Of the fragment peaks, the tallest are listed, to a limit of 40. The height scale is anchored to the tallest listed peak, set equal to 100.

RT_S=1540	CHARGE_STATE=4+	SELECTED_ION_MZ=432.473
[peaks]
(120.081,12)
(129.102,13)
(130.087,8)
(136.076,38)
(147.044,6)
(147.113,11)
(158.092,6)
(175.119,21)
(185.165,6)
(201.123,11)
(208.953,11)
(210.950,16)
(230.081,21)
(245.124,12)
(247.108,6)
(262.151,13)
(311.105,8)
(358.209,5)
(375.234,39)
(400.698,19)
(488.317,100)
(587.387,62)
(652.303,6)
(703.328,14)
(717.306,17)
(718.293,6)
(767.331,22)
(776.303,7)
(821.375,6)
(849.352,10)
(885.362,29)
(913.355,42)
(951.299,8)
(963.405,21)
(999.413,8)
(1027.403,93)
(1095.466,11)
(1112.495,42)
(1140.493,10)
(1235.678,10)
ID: YM(ox)AEHGAHNIVLLSR (almost certain, 99%)
Modifications: oxidation on M2 | Chemical formula: C75H119N23O22S | Intensity explained: 71% | Bond coverage: 9 of 14 | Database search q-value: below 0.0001 | Observed mass: 1725.863 Da
Interpreted peaks:
175.119  y(1)
262.151  y(2)
375.234  y(3)
488.317  y(4)
587.387  y(5)
311.105  b(2)
776.303  b(7)
913.355  b(8)
1027.403  b(9)
1140.493  b(10)
158.092  y(1)-17
245.124  y(2)-17
358.209  y(3)-17
247.108  b(2)-64
963.405  b(9)-64
885.362  a(8)
999.413  a(9)
1112.495  a(10)
201.123  internal-LS
136.076  imm. Y

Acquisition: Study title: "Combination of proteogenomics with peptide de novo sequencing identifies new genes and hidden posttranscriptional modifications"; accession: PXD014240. The sample comes from Sordaria macrospora. Experimental condition: strain: R19027 (wild type); genotype: wild type; genome: PRJNA391581; material: mycelium; time: 7 days; medium: BMM liquid medium; method: trypsin digestion, pH 8. Proteins were subjected to digestion with trypsin.